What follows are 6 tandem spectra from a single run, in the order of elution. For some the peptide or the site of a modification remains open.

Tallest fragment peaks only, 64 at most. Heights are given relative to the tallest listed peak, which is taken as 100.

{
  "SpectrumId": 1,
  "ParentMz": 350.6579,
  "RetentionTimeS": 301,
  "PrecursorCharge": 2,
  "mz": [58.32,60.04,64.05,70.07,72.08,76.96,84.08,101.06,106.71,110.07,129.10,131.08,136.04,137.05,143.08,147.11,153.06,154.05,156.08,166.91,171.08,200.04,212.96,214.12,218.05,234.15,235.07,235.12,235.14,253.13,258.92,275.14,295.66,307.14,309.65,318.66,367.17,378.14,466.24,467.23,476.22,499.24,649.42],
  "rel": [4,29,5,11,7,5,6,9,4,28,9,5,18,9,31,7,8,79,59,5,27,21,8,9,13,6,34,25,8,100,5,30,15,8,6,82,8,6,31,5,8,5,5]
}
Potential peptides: unidentified

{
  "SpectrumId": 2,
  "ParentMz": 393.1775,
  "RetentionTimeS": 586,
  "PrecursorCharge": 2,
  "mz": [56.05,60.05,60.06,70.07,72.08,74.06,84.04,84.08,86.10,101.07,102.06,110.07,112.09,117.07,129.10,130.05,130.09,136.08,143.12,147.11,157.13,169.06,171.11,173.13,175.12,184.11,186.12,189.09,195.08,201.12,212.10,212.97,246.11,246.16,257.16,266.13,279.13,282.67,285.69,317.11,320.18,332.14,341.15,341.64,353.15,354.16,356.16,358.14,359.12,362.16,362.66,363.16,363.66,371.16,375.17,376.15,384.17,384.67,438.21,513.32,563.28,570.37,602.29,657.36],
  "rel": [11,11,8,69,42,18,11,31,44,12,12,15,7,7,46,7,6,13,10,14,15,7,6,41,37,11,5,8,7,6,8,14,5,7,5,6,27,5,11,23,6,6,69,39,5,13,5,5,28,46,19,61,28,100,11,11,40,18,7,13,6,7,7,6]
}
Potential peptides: unassigned

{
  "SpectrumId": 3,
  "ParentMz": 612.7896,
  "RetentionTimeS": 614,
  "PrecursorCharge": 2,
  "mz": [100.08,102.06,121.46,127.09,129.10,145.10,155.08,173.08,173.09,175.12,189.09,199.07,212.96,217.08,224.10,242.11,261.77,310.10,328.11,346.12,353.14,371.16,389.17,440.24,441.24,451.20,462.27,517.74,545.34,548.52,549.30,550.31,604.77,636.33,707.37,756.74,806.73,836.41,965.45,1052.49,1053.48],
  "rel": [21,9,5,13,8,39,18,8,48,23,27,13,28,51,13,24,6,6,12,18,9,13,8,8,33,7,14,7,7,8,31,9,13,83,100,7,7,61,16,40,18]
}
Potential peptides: no peptide assigned

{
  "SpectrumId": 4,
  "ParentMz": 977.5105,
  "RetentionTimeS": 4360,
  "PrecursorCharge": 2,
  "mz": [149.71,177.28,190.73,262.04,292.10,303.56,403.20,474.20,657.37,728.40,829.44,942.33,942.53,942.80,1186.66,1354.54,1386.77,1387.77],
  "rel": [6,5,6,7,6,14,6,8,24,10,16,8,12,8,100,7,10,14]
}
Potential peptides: not identified

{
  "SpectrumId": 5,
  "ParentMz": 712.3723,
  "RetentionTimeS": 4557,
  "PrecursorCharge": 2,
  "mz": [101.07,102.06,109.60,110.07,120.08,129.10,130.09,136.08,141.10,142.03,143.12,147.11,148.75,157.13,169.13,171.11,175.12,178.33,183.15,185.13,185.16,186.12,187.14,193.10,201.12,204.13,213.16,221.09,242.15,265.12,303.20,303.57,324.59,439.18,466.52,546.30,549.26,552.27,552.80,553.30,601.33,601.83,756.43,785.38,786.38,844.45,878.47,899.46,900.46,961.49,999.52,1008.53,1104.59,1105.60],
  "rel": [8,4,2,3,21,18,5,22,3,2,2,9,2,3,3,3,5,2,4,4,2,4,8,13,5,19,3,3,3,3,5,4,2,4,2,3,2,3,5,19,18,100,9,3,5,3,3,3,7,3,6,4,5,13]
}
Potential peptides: not identified

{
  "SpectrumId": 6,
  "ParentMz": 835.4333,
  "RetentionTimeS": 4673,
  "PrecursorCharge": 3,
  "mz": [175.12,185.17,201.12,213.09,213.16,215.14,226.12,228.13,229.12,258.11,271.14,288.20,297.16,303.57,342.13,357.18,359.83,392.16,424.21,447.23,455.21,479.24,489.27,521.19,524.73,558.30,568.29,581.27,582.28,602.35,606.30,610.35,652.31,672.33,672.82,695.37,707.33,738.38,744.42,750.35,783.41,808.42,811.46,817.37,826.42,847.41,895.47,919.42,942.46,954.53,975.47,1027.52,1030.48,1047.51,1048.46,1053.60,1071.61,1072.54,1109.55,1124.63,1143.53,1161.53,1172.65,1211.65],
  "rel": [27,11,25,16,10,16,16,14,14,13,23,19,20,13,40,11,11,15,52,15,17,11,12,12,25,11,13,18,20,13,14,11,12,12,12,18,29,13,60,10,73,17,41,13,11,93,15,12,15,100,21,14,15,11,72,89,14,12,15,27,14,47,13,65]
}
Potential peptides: unassigned

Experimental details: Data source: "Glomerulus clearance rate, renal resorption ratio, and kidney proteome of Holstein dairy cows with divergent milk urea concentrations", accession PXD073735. The sample comes from Bos taurus. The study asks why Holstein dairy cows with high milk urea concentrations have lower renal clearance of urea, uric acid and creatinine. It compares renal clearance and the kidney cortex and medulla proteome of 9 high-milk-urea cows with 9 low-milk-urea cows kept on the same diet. Conditions of this sample: strain: German Holstein; material: kidney cortex and medulla; medium: total mixed ration, 15% crude protein. Peptides were produced with trypsin as the protease. The instrument used was Q Exactive HF.